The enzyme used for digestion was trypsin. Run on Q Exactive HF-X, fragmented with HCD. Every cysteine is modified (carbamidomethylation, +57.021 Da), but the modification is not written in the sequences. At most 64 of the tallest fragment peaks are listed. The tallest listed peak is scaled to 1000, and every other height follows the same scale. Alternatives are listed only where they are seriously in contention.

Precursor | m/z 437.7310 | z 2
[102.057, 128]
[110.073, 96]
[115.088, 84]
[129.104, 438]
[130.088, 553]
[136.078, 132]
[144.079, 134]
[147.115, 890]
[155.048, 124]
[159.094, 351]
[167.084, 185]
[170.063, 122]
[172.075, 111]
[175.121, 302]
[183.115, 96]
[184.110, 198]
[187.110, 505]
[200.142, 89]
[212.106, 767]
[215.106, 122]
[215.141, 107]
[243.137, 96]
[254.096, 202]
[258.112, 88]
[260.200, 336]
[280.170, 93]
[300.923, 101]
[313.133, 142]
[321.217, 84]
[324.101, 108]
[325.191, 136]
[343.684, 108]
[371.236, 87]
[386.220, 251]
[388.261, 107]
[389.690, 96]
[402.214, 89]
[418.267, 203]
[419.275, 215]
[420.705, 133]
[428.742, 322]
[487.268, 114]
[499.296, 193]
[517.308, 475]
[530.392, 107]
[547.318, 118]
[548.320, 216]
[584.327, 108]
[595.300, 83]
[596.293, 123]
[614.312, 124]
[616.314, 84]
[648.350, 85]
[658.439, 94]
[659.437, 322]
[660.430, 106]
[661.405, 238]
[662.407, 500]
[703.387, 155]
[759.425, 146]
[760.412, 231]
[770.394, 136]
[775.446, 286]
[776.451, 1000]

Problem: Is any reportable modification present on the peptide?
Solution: No modification to report.

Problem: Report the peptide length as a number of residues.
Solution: 7 residues.

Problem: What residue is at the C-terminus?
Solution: Lysine, written K.

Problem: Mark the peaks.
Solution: 102.057 -> imm E; 129.104 -> y1-H2O; 130.088 -> y1-NH3; 144.079 -> a2; 147.115 -> y1; 155.048 -> b2-NH3; 159.094 -> imm W; 172.075 -> b2; 260.200 -> y2; 343.684 -> y5-NH3(2+); 371.236 -> y3-NH3; 388.261 -> y3; 499.296 -> y4-H2O; 517.308 -> y4; 703.387 -> y5; 760.412 -> y6

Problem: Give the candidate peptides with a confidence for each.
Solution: NGWEQIK, 99%
Another precursor seems to contribute: VLHAYIETPNR, charge 3, m/z 438.25; its peaks: 175.121 -> y1; 386.220 -> y3; 487.268 -> y4; 584.327 -> b5; 616.314 -> y5